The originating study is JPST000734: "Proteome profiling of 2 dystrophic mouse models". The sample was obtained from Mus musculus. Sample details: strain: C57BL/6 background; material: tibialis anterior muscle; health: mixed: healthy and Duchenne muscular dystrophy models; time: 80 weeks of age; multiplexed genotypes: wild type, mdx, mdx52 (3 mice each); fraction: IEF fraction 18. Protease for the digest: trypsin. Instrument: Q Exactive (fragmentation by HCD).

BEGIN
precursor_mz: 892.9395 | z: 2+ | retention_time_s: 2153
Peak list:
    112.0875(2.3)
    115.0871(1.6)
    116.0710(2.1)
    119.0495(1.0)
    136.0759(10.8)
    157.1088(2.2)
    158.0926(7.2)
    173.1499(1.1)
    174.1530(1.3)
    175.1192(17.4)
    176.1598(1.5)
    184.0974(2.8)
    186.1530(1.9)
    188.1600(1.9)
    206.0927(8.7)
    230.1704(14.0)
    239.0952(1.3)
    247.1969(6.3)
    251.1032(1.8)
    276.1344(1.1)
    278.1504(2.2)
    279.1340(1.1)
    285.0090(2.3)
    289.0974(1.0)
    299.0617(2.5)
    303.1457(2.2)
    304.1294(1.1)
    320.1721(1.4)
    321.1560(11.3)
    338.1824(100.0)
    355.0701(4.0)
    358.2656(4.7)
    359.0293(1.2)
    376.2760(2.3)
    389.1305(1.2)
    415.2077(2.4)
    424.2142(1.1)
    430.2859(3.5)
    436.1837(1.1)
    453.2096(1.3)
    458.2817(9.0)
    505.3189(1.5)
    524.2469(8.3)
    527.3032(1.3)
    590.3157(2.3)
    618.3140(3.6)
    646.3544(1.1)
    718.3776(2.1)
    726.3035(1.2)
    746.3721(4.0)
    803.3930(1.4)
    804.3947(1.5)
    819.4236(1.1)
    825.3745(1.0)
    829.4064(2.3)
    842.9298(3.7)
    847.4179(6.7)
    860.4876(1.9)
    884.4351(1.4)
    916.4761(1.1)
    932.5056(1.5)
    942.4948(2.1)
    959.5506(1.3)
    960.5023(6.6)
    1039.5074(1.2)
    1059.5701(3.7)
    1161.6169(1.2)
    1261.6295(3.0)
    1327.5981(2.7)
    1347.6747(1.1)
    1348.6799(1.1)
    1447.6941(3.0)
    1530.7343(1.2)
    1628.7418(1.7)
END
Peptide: (tmt)-K(succ)C(cam)QTLVSDADYR (confidence 0.90)
Error: +1.7 ppm; Intensity explained: 74%; Bond coverage: 10 of 11; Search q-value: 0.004; Source protein: Nebulin (Neb, A0A571BF58); Protein's organism: Mus musculus
Peak assignments: y2 = 338.1824, y1 = 175.1192, whole tag = 230.1704, y2-17 = 321.1560, immonium Y = 136.0759, b1 = 458.2817, y4 = 524.2469, y1-17 = 158.0926, b4 = 847.4179, b5 = 960.5023, b3 = 746.3721, b6 = 1059.5701, b2 = 618.3140, a1 = 430.2859, b8 = 1261.6295, b10 = 1447.6941, y11 = 1327.5981, a2 = 590.3157, immonium R-17 = 112.0875, b4-18 = 829.4064, y1-18 = 157.1088, b5-18 = 942.4948, a3 = 718.3776, a5 = 932.5056, y2-18 = 320.1721, y3 = 453.2096, int. SDAD = 389.1305, y6 = 726.3035, y9 = 1039.5074, a4 = 819.4236, y3-17 = 436.1837, y7 = 825.3745, int. C(cam)Q = 289.0974